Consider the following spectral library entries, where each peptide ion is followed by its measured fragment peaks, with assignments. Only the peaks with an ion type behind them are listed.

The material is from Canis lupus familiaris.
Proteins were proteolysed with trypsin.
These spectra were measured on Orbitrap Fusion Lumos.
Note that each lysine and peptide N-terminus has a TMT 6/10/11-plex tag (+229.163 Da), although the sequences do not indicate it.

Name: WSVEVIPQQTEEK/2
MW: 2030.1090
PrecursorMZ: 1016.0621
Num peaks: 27
226.1183 106 internal-PQ
230.1700 999 cleaved tag
316.1497 90 internal-SVE
354.1790 99 internal-PQQ
376.2755 416 y1
388.2535 104 a1
416.2495 307 b1
455.2219 45 internal-PQQT
475.2868 74 a2
485.2710 75 b2-H2O
503.2819 360 b2
505.3187 194 y2
544.7941 53 y7++
574.3561 113 a3
584.3389 75 b3-H2O
602.3505 211 b3
634.3631 124 y3
703.3987 164 a4
731.3938 977 b4
735.4098 142 y4
802.4662 143 a5
830.4621 623 b5
863.4672 111 y5
943.5460 292 b6
1070.5712 65 y7-H2O
1088.5786 803 y7
1201.6656 133 y8
How sure: 99%

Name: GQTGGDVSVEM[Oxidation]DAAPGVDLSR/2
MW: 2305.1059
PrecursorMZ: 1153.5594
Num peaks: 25
175.1183 65 y1
230.1698 138 cleaved tag
287.1911 62 b1
369.1773 61 internal-PGVD
375.2350 263 y3
387.2534 47 a2
415.2500 91 b2
482.2631 48 internal-PGVDL
490.2632 45 y4
516.3005 87 b3
726.3771 104 y7-NH3
743.4049 193 y7
745.3674 337 b6
814.4420 76 y8
844.4348 184 b7
885.4794 342 y9
931.4654 125 b8
1000.5057 67 y10
1030.5311 89 b9
1121.5620 999 parent-CH4SO++
1159.5792 127 b10
1357.6395 231 y13-H2O
1398.6788 95 y14-CH4SO
1497.7511 88 y15-CH4SO
1499.7137 115 b14-CH4SO
How sure: 99%

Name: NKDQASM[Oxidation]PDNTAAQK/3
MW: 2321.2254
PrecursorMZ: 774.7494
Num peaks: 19
230.1700 999 cleaved tag
376.2753 408 y1
504.3347 356 y2
528.7863 140 y8-NH3++
575.3729 584 y3
646.4093 364 y4
731.3665 161 b9++
747.4545 249 y5
753.4150 277 parent-CH4SO+++
816.4982 957 b3
861.4955 231 y6
944.5530 327 b4
1015.5917 347 b5
1073.5762 330 y8
1074.6362 221 a6
1084.6224 153 b6-H2O
1102.6274 452 b6
1329.6790 136 b8-NH3
1397.7462 210 b9-CH4SO
How sure: 99%

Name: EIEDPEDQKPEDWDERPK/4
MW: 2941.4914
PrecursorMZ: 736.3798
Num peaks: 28
227.1027 48 internal-PE
230.1703 514 cleaved tag
331.2181 73 a1
342.1302 45 internal-EDP
359.2131 230 b1
376.2761 124 y1
444.3024 50 a2
472.2980 65 b2
473.3293 375 y2
601.3436 155 b3
629.4299 154 y3
667.6879 50 y12+++
698.3589 50 b4-H2O
716.3668 885 b4
740.4604 45 y4-H2O
758.4729 999 y4
827.4484 139 internal-PEDQK
855.4875 145 y5-H2O
1057.4893 196 b7
1059.5789 517 y6
1400.6997 225 y9
1514.8108 58 a9
1542.8094 112 b9
1883.9376 232 b12
1886.0168 100 y11
2070.0149 108 b13
2185.0405 162 b14
2227.1453 470 y14
How sure: 99%

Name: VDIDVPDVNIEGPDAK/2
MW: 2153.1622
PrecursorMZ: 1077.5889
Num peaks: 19
230.1700 449 cleaved tag
301.2437 94 a1
329.2384 109 b1
376.2756 170 y1
426.1997 90 internal-PDVN
444.2657 560 b2
447.3129 447 y2
557.3503 76 b3
659.3930 117 y4
672.3778 999 b4
716.4142 314 y5
743.4483 79 a5
771.4465 331 b5
845.4506 85 y6
958.5444 64 y7
983.5261 190 b7
1082.5909 55 b8
1171.6509 70 y9
1383.7312 139 y11
How sure: 99%